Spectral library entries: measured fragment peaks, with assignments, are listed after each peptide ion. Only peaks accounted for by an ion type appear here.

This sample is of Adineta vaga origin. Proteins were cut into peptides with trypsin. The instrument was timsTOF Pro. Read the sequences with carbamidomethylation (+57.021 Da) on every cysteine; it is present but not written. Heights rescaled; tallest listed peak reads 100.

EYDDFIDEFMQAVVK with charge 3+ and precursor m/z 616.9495
245.077 8 internal-DE
246.182 5 y2
275.104 8 b2-18
299.173 7 internal-QAV
331.145 14 internal-MQA
345.250 6 y3
376.188 7 internal-DFI
390.133 8 b3-18
392.144 4 internal-DEF
394.124 7 internal-YDD
416.288 26 y4
430.210 6 internal-MQAV
478.214 9 internal-FMQA
505.160 44 b4-18
523.166 21 b4
523.186 6 internal-DEFM
527.321 21 y5-17
544.347 42 y5
642.240 23 a5
652.227 22 b5-18
658.365 5 y6-17
670.236 41 b5
675.385 100 y6
755.324 8 a6
765.309 8 b6-18
783.320 11 b6
822.455 55 y7
898.348 14 b7
933.486 8 y8-18
951.500 12 y8
1027.387 9 b8
1048.514 4 y9-18
1066.520 13 y9
Probability correct: 0.99